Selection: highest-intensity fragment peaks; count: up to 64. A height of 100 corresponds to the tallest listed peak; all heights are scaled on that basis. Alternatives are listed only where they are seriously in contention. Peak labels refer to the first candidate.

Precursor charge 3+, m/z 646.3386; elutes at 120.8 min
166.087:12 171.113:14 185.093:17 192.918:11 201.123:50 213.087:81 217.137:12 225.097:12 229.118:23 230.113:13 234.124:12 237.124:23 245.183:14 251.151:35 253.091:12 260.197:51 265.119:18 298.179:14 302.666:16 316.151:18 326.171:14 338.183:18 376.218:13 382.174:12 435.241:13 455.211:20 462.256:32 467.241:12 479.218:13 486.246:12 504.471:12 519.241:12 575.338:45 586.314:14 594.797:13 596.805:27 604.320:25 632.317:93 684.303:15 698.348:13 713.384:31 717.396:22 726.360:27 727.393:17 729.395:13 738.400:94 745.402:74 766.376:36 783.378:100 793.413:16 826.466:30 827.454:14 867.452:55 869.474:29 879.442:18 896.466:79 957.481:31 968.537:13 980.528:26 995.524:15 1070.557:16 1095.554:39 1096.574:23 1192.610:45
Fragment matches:
260.20: y2 +LK
462.26: y4 +SD
575.34: y5 +L
738.40: y6 +Y
867.45: y7 +E
980.53: y8 +I
1095.55: y9 +D
1192.61: y10 +P
596.81: y10++
251.15: b2 +IH
338.18: b3 +S
632.32: b5 +FF
745.40: b6 +I
957.48: b8 +PD
1070.56: b9 +I
467.24: b4-H2O
234.12: b4-H2O++
727.39: b6-H2O
604.32: a5
185.09: int. PD-CO
201.12: int. LS
213.09: int. PD
225.10: int. HS
229.12: int. DI
316.15: int. LSD
326.17: int. IPD
382.17: int. SFF
455.21: int. PDIE
Top candidate: IHSFFIPDIEYLSDLK (confidence 99%)
PTMs: none
Molecular formula: C93H137N19O26
Theoretical neutral mass: 1935.9982 Da
Intensity explained: 57%
Backbone bonds with an ion: 11 of 15

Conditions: Origin (species): Cricetulus griseus. Conditions of this sample: strain: CHO-K1 (monoclonal antibody producing); material: cells; medium: SFM-II; treatment: 37 °C (no shift). Proteins were digested with trypsin. The instrument was Orbitrap Eclipse, and the fragmentation method was HCD.